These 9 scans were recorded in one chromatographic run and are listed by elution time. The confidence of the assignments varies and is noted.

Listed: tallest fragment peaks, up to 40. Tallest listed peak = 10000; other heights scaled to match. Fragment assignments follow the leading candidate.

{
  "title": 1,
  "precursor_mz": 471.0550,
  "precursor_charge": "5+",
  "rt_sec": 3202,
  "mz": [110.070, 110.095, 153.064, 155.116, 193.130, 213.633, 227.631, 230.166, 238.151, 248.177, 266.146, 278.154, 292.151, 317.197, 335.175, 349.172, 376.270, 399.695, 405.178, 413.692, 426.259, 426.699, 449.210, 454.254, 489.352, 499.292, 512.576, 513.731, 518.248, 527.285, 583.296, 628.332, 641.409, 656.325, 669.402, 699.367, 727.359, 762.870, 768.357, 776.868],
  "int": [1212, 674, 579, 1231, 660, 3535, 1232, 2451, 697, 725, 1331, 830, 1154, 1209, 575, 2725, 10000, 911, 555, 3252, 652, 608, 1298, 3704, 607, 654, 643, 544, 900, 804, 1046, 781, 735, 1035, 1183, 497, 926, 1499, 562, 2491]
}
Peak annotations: y1 376.270; y2 489.352; b1 317.197; b2 454.254; b2 2+ 227.631; b3 583.296; b3 2+ 292.151; b4 2+ 349.172; b5 2+ 413.692; b6 2+ 449.210; b7 2+ 513.731; b12 2+ 776.868; b12 3+ 518.248; y4-NH3 669.402; b5-NH3 2+ 405.178; b12-NH3 2+ 768.357; a2 426.259; Imm-H 110.070; whole tag 230.166
Proposed sequence: [+229.1629]-SHENEAEALRGEIQS[-18.0106]LK[+229.1629] (85%)
Bond coverage: 10 of 16
Neutral mass: 2350.239 Da
Order not fixed by the main ion series: A8-E12, I13-S15

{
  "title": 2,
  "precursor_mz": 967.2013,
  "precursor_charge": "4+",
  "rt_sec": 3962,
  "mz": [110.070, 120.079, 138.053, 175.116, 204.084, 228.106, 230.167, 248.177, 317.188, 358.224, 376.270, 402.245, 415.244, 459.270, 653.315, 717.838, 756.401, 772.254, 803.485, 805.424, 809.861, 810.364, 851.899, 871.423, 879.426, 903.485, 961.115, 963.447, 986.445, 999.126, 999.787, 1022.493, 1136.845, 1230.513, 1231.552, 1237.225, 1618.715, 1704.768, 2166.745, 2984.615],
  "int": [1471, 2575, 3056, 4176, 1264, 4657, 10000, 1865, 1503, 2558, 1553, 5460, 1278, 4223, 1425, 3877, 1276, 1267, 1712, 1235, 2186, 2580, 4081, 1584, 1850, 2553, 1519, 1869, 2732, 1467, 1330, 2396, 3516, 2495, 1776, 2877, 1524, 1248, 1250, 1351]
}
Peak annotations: y1 175.116; y3 317.188; y5 803.485; y5 2+ 402.245; y9 2+ 653.315; y10 2+ 717.838; y12 1618.715; y12 2+ 809.861; y19 3+ 879.426; y22 3+ 999.126; b2 358.224; b3 459.270; b6 756.401; b7 871.423; b8 986.445; b10 1230.513; b12 2+ 851.899; b15 2+ 1022.493; Imm-F 120.079; whole tag 230.167; y12 2+ isotope 810.364
Proposed sequence: [+229.1629]-GATPAEDDEDK[+229.1629]DIDLFGS[-18.0106]DEEEEDK[+229.1629]EAAR (25%); [+229.1629]-GATPAEDDEDK[+229.1629]DIDLFGSD[-18.0106]EEEEDK[+229.1629]EAAR (15%)
Localization is not certain.
Neutral mass: 3864.776 Da

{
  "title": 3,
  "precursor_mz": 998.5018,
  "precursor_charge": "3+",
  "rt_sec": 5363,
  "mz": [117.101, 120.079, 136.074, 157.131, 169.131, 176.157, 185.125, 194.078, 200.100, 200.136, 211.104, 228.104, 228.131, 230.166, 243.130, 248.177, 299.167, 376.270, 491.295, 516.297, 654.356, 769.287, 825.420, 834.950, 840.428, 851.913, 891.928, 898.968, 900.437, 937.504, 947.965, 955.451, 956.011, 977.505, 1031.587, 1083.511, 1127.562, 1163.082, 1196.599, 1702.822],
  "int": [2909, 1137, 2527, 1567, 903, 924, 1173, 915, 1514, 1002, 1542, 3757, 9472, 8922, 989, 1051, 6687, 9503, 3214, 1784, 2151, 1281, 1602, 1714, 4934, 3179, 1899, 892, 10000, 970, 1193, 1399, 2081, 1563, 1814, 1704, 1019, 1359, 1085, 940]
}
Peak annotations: y1 376.270; y2 491.295; y3 654.356; y4 840.428; y5 955.451; y6 1083.511; y7 1196.599; y10 2+ 898.968; b2 228.131; b3 299.167; b2-NH3 211.104; a2 200.136; int AL-CO 157.131; int AL 185.125; int QA 200.100; int LE 243.130; Imm-Y 136.074; whole tag 230.166
Proposed sequence: VQALEEANNDLENK[+229.1629]IQDWYDK[+229.1629] (90%)
Bond coverage: 10 of 20
Neutral mass: 2992.484 Da
Order not fixed by the main ion series: V1-Q2, L4-L11, E12-K14

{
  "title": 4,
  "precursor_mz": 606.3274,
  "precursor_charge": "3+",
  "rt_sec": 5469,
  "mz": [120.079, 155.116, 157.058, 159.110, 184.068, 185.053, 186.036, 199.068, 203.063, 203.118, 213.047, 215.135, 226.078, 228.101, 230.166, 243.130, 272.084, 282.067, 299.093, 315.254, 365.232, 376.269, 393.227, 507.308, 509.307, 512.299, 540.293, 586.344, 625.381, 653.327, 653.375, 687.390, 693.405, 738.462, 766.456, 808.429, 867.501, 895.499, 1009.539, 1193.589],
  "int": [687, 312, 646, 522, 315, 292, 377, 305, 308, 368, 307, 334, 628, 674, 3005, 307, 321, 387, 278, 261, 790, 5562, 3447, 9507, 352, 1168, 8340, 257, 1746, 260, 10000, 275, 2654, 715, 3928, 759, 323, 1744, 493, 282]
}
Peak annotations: y1 376.269; y2 507.308; y4 693.405; y5 808.429; b1 393.227; b2 540.293; b3 653.375; b4 766.456; b5 895.499; b6 1009.539; b8-H2O 1193.589; a1 365.232; a2 512.299; a3 625.381; a4 738.462; a5 867.501; int N[+0.9840]S-H2O 185.053; int N[+0.9840]S 203.063; int LE-CO 215.135; int LE 243.130; Imm-F 120.079; whole tag 230.166
Proposed sequence: [+229.1629]-YFLLENN[+0.9840]SVMK[+229.1629] (90%)
Bond coverage: 9 of 10
Neutral mass: 1815.960 Da
Order not fixed by the main ion series: S8-V9

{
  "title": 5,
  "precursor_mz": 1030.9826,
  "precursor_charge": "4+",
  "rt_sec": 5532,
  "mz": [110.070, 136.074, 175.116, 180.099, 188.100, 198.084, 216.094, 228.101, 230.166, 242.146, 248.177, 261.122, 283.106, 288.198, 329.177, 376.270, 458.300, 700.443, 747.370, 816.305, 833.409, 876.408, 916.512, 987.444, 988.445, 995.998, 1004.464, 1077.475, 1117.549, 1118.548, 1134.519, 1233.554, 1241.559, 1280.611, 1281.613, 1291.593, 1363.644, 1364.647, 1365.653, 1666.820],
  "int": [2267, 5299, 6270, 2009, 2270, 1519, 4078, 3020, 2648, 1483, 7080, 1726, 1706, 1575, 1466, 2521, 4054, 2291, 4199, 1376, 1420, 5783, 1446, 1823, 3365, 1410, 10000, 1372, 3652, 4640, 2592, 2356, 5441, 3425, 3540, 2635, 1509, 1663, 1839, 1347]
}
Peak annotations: y1 175.116; y2 288.198; y4 458.300; y6 747.370; y7 876.408; y8 1004.464; y9 1117.549; y10 1280.611; b14 2+ 833.409; y8-NH3 987.444; y11-CH4SO 1363.644; int LQ 242.146; int IM[+15.9949] 261.122; Imm-H 110.070; Imm-Y 136.074; whole tag 230.166; y8-NH3 isotope 988.445; y9 isotope 1118.548; y10 isotope 1281.613; y11-CH4SO isotope 1364.647; y11-CH4SO 2nd isotope 1365.653
Proposed sequence: [+229.1629]-NTLQADAAHLESGQPVQC[+57.0215]ESDVIM[+15.9949]YIQEC[+57.0215]EGLIR as its M+1 isotope (65%); [+229.1629]-NTLQADAAHLESGQPVQ[+0.9840]C[+57.0215]ESDVIM[+15.9949]YIQEC[+57.0215]EGLIR (10%); [+229.1629]-N[+0.9840]TLQADAAHLESGQPVQC[+57.0215]ESDVIM[+15.9949]YIQEC[+57.0215]EGLIR (5%)
A deamidated peptide is hard to tell from a heavier isotope of the unmodified one.
Neutral mass: 4119.901 Da (M+1 peak)

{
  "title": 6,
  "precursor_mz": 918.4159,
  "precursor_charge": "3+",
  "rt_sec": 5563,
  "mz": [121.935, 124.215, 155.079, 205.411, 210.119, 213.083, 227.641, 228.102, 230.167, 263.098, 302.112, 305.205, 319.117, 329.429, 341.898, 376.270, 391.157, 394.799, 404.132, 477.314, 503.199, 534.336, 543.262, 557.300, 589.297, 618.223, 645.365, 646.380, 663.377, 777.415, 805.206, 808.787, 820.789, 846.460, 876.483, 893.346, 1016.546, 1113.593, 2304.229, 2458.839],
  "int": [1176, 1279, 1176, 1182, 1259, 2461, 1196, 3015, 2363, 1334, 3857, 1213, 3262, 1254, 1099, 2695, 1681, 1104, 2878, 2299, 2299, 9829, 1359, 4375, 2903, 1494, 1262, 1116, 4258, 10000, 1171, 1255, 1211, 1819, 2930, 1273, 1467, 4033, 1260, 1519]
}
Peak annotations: y1 376.270; y2 477.314; y3 534.336; y4 663.377; y5 777.415; y6 876.483; y9 2+ 589.297; b3 404.132; b4 503.199; b5 618.223; b7 893.346; y4-H2O 645.365; y8-CH4SO 1016.546; y9-CH4SO 1113.593; y9-CH4SO 2+ 557.300; a2 319.117; int PGM[+15.9949] 302.112; int DFQ 391.157; whole tag 230.167
Proposed sequence: C[+57.0215]WGVDFQLGSDVPDPGM[+15.9949]VNEGTK[+229.1629] (85%)
Bond coverage: 11 of 22
Neutral mass: 2752.226 Da
Order not fixed by the main ion series: C1-G3, F6-Q7, L8-D14, P15-M17

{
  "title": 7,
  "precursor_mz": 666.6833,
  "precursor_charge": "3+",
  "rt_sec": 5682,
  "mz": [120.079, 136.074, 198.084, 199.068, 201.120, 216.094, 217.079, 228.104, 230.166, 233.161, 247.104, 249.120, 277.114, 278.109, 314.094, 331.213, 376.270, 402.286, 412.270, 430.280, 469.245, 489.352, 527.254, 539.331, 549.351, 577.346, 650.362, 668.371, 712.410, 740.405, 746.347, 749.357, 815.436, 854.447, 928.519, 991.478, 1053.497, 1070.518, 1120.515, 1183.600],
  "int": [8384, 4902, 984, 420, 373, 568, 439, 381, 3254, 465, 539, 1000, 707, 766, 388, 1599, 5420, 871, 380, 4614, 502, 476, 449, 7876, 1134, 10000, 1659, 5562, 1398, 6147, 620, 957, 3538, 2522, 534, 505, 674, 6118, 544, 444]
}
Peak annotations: y1 376.270; y2 539.331; y3 668.371; y4 815.436; y5 928.519; b1 331.213; b2 430.280; b3 577.346; b4 740.405; b5 854.447; b7 1070.518; b8 1183.600; y3-H2O 650.362; b2-H2O 412.270; b7-NH3 1053.497; a2 402.286; a3 549.351; a4 712.410; int NT-H2O 198.084; int TD-H2O 199.068; int NT 216.094; int TD 217.079; int FE-CO 249.120; int FE 277.114; int YN 278.109; Imm-F 120.079; Imm-Y 136.074; whole tag 230.166
Proposed sequence: [+229.1629]-TVFYNTDLFEYK[+229.1629] (99%)
Bond coverage: 10 of 11
Neutral mass: 1997.028 Da
Order not fixed by the main ion series: T6-D7

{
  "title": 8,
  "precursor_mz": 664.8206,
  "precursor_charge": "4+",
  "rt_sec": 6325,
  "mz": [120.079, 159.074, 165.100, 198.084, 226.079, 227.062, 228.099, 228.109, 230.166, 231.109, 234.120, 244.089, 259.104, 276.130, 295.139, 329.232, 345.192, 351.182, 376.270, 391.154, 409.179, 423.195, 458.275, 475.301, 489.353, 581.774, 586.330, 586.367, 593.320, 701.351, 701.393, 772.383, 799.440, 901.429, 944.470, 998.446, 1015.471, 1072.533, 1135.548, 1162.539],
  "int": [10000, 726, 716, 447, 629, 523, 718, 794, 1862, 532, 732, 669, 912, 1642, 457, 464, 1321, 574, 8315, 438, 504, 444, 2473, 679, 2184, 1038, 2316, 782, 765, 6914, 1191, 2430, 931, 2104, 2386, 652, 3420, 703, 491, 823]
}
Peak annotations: y1 376.270; y2 489.353; y3 586.367; y4 701.393; y7 944.470; y8 1072.533; b1 345.192; b2 458.275; b3 586.330; b4 701.351; b6 901.429; b7 1015.471; b8 1162.539; b7-NH3 998.446; int QD 244.089; int FQ 276.130; int FF 295.139; int ENF 391.154; int NFF 409.179; int FFQ 423.195; Imm-F 120.079; whole tag 230.166
Proposed sequence: [+229.1629]-DLQDAENFFQFQGDADD[-18.0106]LK[+229.1629] (80%); [+229.1629]-DLQDAENFFQFQGDAD[-18.0106]DLK[+229.1629] (5%)
Localization is not certain.
Neutral mass: 2655.253 Da

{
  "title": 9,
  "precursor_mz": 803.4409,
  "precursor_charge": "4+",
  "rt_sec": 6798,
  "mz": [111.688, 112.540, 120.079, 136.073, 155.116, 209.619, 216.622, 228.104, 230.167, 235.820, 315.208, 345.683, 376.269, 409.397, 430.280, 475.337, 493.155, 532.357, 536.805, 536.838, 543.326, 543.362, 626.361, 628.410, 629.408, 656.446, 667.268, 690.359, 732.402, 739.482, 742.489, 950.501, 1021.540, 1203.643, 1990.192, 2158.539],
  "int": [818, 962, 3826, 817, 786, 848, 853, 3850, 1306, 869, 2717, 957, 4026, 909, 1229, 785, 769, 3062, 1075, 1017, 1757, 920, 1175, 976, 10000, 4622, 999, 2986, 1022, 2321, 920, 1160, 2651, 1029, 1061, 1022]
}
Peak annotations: y1 376.269; y2 475.337; y3 532.357; y4 629.408; y4 2+ 315.208; y5 742.489; b3 543.326; b4 690.359; b6 950.501; b7 1021.540; b4-CH4SO 626.361; Imm-F 120.079; Imm-Y 136.073; whole tag 230.167
Proposed sequence: [+229.1629]-LEAM[+15.9949]LFAIDEINK[+229.1629]DN[+0.9840]YLLPGVK[+229.1629] (45%); [+229.1629]-LEAM[+15.9949]LFAIDEIN[+0.9840]K[+229.1629]DNYLLPGVK[+229.1629] (40%)
Neutral mass: 3209.734 Da

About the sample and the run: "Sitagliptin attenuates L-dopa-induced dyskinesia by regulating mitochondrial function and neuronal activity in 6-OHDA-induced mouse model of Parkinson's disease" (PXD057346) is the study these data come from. In terms of species, the sample is from Mus musculus. Recorded for this sample: run type: fraction series; material: striatum; mixed conditions: vehicle + L-dopa and sitagliptin + L-dopa; fraction: fraction 11. Proteins were subjected to digestion with trypsin. Tandem mass spectra were obtained on Orbitrap Exploris 240 by means of HCD fragmentation.